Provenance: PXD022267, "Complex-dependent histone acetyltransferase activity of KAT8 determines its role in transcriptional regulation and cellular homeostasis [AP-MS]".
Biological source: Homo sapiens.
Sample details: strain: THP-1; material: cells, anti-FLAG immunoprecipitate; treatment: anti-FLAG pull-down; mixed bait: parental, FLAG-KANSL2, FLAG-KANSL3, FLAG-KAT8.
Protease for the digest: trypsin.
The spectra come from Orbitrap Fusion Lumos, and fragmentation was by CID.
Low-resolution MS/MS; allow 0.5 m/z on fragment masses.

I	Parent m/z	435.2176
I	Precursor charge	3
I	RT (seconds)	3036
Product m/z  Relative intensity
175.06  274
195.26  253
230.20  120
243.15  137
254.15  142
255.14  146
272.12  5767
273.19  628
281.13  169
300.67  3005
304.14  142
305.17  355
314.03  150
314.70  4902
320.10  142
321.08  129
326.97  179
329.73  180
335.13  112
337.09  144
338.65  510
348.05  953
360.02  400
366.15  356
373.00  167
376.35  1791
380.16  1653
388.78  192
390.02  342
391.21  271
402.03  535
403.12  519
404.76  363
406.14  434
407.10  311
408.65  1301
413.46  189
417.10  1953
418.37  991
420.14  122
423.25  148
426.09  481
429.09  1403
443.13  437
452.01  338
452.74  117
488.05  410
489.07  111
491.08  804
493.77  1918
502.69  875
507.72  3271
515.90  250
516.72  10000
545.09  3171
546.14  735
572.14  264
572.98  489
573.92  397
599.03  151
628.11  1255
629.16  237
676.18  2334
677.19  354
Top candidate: [TMTpro]-EGHMGSEPR, very strong, 99%
PTMs: a TMTpro tag on the N-terminus
Molecular formula: C47[13C]7H87N15[15N]2O18S
Explained intensity: 64%
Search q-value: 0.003
Taxon: Homo sapiens
Precursor neutral mass: 1302.631 Da
Termini: one end was not made by the enzyme
Ions assigned: 175.06 [y1]; 272.12 [y2]; 314.70 [b3^2]; 338.65 [y6^2]; 380.16 [b4^2]; 406.14 [a1]; 408.65 [b5^2]; 429.09 [p-H2O^3]; 488.05 [y4]; 489.07 [y4+i]; 491.08 [b2]; 507.72 [b7-H2O^2]; 516.72 [b7^2]; 545.09 [y5]; 546.14 [y5+i]; 628.11 [b3]; 629.16 [b3+i]; 676.18 [y6]; 677.19 [y6+i]